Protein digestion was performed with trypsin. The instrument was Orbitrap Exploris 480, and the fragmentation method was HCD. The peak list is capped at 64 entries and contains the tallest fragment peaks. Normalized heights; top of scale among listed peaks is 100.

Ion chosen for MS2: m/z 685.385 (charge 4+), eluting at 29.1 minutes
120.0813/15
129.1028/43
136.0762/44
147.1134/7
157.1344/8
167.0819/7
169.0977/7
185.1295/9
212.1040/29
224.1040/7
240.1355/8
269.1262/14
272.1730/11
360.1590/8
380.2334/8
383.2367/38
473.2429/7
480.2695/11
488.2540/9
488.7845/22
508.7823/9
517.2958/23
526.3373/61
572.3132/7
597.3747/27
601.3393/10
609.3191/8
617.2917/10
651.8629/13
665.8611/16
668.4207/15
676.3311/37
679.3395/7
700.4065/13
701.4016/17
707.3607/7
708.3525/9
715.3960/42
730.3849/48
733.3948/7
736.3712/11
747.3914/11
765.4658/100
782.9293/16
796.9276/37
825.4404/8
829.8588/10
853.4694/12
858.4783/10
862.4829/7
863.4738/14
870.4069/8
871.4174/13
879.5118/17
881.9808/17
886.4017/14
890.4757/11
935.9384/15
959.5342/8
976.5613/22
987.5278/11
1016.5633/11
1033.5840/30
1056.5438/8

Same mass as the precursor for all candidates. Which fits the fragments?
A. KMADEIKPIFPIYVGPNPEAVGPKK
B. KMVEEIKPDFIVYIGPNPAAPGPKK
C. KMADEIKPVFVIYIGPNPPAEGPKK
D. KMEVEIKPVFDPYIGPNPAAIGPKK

Answer: B (KMVEEIKPDFIVYIGPNPAAPGPKK). The matched b and y ions number 1 for A, 20 for B, 2 for C and 6 for D.

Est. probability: 0.99
Fragment assignments: imm F 120.0813 | y1-H2O 129.1028 | imm Y 136.0762 | y1 147.1134 | int(PA) 169.0977 | int(PN) 212.1040 | int(PAA) 240.1355 | int(GPN) 269.1262 | int(MVE) 360.1590 | int(PGPK) 380.2334 | y8^2 383.2367 | int(PDFI) 473.2429 | y10-NH3^2 480.2695 | b4 488.2540 | y10^2 488.7845 | y11-NH3^2 508.7823 | y11^2 517.2958 | y5 526.3373 | int(PDFIV) 572.3132 | y6 597.3747 | b10^2 609.3191 | b11^2 665.8611 | b12^2 715.3960 | b6 730.3849 | y8 765.4658 | b13^2 796.9276 | b14^2 853.4694 | b7 858.4783 | y9-NH3 862.4829 | y9 879.5118 | b15^2 881.9808 | y10-NH3 959.5342 | y10 976.5613 | b17^2 987.5278 | y11-NH3 1016.5633 | y11 1033.5840